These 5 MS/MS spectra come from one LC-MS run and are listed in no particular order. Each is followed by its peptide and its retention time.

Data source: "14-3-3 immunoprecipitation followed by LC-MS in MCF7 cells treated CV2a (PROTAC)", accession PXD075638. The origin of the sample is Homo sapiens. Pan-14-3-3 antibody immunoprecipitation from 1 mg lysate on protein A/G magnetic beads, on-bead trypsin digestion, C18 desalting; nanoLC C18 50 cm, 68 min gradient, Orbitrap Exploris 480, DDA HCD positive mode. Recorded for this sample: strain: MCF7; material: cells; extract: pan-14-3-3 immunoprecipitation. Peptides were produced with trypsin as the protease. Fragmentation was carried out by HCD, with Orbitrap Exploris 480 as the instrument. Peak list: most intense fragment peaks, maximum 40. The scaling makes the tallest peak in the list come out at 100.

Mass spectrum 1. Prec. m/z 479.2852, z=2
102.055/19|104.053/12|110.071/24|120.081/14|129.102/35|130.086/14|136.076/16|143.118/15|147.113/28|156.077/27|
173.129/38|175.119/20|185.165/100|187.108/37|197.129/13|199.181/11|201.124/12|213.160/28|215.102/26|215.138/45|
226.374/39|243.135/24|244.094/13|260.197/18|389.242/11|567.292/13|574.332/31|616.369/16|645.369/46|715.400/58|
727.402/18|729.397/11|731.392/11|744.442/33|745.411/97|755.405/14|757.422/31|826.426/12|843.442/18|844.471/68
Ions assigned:
mz,ion
102.055,immonium E
129.102,y1-H2O
130.086,y1-NH3
147.113,y1
185.165,a2
213.160,b2
260.197,y2
389.242,y3
616.369,y5
727.402,y6-H2O
745.411,y6
844.471,y7
First choice: IVENIELK
Chance of being right: 99%
RT (min): 34.7

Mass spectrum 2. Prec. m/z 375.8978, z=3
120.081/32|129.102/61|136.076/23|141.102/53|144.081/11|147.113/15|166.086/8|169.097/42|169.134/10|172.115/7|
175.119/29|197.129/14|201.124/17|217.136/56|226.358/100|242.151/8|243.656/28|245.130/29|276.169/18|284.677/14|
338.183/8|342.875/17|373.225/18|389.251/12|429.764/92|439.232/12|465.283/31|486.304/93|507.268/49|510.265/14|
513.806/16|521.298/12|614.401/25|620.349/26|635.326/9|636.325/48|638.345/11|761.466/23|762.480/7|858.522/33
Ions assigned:
mz,ion
120.081,immonium F
141.102,PA-CO internal
169.097,PA internal
169.134,a2
175.119,y1
197.129,b2
217.136,PF-CO internal
243.656,y4++
245.130,PF internal
276.169,y2
342.875,y9+++
373.225,PFK internal
389.251,y3
429.764,y7++
465.283,y8++
486.304,y4
513.806,y9++
614.401,y5
761.466,y6
858.522,y7
First choice: VPAPFKPITR
Chance of being right: 99%
RT (min): 28.7

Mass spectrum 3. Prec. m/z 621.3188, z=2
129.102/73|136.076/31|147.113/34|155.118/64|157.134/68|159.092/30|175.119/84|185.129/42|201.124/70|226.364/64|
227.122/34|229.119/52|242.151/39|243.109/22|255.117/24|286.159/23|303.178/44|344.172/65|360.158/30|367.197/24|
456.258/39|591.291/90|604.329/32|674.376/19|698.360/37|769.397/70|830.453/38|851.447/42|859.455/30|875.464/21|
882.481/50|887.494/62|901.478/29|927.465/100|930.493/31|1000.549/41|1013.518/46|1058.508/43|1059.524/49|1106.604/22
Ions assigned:
mz,ion
175.119,y1
201.124,a2
229.119,b2
360.158,b3
456.258,y4
698.360,y6
769.397,y7
882.481,y8
1013.518,y9
First choice: DIMLANQPSPR
Chance of being right: 99%
RT (min): 37.8

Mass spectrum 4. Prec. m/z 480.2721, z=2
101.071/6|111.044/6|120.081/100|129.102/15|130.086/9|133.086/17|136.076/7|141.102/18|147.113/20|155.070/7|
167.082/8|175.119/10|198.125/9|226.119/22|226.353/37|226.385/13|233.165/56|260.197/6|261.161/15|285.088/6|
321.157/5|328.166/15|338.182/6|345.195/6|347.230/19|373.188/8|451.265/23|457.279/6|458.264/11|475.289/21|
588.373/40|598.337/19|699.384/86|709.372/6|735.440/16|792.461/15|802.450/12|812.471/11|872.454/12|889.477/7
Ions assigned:
mz,ion
120.081,immonium F
136.076,immonium Y
175.119,y1
233.165,a2
261.161,b2
321.157,y2-NH3
338.182,y2
451.265,y3
475.289,LTFL internal
598.337,y4
699.384,y5
812.471,y6
First choice: FLTFLYR
Chance of being right: 99%
RT (min): 63.9

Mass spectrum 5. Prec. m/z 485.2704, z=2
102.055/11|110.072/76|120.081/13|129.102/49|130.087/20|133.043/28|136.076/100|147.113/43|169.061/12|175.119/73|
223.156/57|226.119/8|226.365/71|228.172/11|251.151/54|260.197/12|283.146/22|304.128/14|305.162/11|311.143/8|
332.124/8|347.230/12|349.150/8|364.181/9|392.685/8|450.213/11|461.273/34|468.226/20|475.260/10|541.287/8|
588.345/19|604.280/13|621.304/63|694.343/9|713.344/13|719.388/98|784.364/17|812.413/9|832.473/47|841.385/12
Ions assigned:
mz,ion
110.072,immonium H
175.119,y1
223.156,a2
251.151,b2
364.181,b3-H2O
475.260,y4
588.345,y5
719.388,y6
832.473,y7
First choice: HLMITAQR
Chance of being right: 99%
Likely co-fragmented peptide: EGYC(+57.02)NSLK (2+, m/z 485.72): y1 147.113, y2 260.197, y3 347.230, y4 461.273, y5 621.304, y6 784.364, y7 841.385
RT (min): 16.5